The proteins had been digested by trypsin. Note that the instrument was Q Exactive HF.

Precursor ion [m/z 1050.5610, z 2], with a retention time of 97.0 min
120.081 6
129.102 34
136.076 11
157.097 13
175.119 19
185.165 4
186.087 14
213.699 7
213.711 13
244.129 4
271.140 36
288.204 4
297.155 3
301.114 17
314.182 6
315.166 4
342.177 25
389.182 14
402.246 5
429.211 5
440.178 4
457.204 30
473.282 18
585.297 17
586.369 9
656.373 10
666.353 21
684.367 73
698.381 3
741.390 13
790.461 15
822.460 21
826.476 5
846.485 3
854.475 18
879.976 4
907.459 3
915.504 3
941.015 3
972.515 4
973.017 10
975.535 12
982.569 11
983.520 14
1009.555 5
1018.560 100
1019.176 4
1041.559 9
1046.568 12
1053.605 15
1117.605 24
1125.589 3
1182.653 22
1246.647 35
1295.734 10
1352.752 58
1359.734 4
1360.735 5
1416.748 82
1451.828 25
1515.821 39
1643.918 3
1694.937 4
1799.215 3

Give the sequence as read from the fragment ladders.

The precursor appears at m/z 1050.5610 with charge 2+; its neutral mass is 2099.107 Da.

With water plus a proton (19.018) as the starting point, the y ladder from the C-terminus reads:
y1 175.119: +156.101 = R
y2 288.204: +113.085 = L/I
y3 402.246: +114.042 = N
y4 473.282: +71.036 = A
y5 586.369: +113.087 = L/I
y7 846.485: +260.116 = a gap consistent with L/I + M(+15.99), or P + Y
y8 975.535: +129.050 = E
y9 1046.568: +71.033 = A
y10 1117.605: +71.037 = A
y11 1246.647: +129.042 = E
y12 1359.734: +113.087 = L/I
y13 1416.748: +57.014 = G
y14 1515.821: +99.073 = V
y15 1643.918: +128.097 = K
Step from the final y ion to the whole peptide (MH+): 456.20 = a gap, not read here

b-ion series, N-terminus onward, starting at 1.007 (a proton):
b? 157.097: +156.090 = a gap consistent with R, or G + V
b? 271.140: +114.043 = N
b? 342.177: +71.037 = A
b? 457.204: +115.027 = D
b? 585.297: +128.093 = K
b? 684.367: +99.070 = V
b? 741.390: +57.023 = G
b? 854.475: +113.085 = L/I
b? 983.520: +129.045 = E
b? 1125.589: +142.069 = a gap consistent with A + A

These singly charged ions give only part of the sequence: [gap 156.090]NADKVGLEAAE[gap 260.116]LANLR. Leu and Ile weigh the same, so both are written L.

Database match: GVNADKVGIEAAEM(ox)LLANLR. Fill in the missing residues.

156.090 Da is GV, whose residues add up to 156.090.
260.116 Da is M(ox)L, whose residues add up to 260.119.
Peptide mass: 2099.104 Da (calculated).

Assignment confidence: 99%
Assigned peaks: a2 at 129.102 | b2 at 157.097 | y1 at 175.119 | internal-NA at 186.087 | internal-DK at 244.129 | b3 at 271.140 | y2 at 288.204 | internal-NAD at 301.114 | a4 at 314.182 | internal-ADK at 315.166 | b4 at 342.177 | y3 at 402.246 | a5 at 429.211 | b5-NH3 at 440.178 | b5 at 457.204 | y4 at 473.282 | b6 at 585.297 | y5 at 586.369 | a7 at 656.373 | b7-H2O at 666.353 | b7 at 684.367 | b8 at 741.390 | y15-CH4SO^2 at 790.461 | y15^2 at 822.460 | a9 at 826.476 | y7 at 846.485 | b9 at 854.475 | y16^2 at 879.976 | y18^2 at 972.515 | y8 at 975.535 | y9-CH4SO at 982.569 | b10 at 983.520 | precursor-CH4SO^2 at 1018.560 | precursor-H2O^2 at 1041.559 | y9 at 1046.568 | y10-CH4SO at 1053.605 | y10 at 1117.605 | b12 at 1125.589 | y11-CH4SO at 1182.653 | y11 at 1246.647 | y12-CH4SO at 1295.734 | y13-CH4SO at 1352.752 | y12 at 1359.734 | y12 iso1 at 1360.735 | y13 at 1416.748 | y14-CH4SO at 1451.828 | y14 at 1515.821 | y15 at 1643.918 | y16-CH4SO at 1694.937